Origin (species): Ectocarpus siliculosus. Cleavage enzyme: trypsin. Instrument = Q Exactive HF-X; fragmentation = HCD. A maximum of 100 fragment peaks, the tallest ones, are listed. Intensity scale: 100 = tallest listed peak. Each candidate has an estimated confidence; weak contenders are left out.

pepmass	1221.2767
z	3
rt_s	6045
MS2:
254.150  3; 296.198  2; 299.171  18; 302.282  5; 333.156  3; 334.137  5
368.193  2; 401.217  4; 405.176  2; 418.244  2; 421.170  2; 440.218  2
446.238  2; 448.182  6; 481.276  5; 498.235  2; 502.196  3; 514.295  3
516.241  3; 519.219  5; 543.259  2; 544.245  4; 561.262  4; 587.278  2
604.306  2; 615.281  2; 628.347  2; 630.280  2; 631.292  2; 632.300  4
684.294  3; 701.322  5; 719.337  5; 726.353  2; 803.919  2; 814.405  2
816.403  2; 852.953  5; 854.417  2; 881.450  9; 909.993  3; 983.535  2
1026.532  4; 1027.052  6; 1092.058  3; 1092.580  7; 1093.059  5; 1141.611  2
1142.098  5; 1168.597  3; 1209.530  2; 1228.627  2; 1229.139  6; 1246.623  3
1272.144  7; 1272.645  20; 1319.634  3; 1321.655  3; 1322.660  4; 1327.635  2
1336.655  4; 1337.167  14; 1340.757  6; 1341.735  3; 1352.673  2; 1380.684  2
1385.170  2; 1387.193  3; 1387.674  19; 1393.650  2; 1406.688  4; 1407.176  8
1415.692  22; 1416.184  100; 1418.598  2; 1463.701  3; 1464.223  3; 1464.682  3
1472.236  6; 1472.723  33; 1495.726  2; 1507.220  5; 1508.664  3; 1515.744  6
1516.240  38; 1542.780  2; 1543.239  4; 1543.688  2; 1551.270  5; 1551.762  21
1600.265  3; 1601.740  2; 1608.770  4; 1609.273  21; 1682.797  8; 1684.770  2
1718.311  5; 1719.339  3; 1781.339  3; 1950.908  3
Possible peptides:
1) INAFDASIGTESC[Propionamide]VMSFIVQRPITEPGFYLER: 0.90
Mods: propionamide on C13; Theoretical neutral mass: 3660.7956 Da; Mass error: +3.4 ppm; Backbone bonds with an ion: 16 of 31; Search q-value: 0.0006; Protein: Ribulose bisphosphate carboxylase small subunit (rbcS, P24395); Protein positions: 82-113; Taxon: Ectocarpus siliculosus
Assigned peaks: 881.450 (y7), 1321.655 (y11), 852.953 (y14++), 1026.532 (y17++), 1092.058 (y18++), 1141.611 (y19++), 1228.627 (y20++), 1272.144 (y21++), 1336.655 (y22++), 1387.193 (y23++), 1415.692 (y24++), 1472.236 (y25++), 1515.744 (y26++), 1551.270 (y27++), 1608.770 (y28++), 299.171 (b3), 446.238 (b4), 561.262 (b5), 632.300 (b6), 719.337 (b7), 604.306 (y10-NH3++), 1327.635 (y22-H2O++), 1406.688 (y24-H2O++), 1407.176 (y24-NH3++), 1463.701 (y25-NH3++), 1507.220 (y26-NH3++), 1542.780 (y27-NH3++), 1600.265 (y28-NH3++), 543.259 (b5-H2O), 544.245 (b5-NH3), 615.281 (b6-NH3), 701.322 (b7-H2O), 814.405 (b8-H2O), 418.244 (a4), 333.156 (int. NAF), 334.137 (int. AFD), 405.176 (int. AFDA), 421.170 (int. FDAS), 448.182 (int. NAFD), 1229.139 (y20++ iso1), 1272.645 (y21++ iso1), 1322.660 (y11 iso1)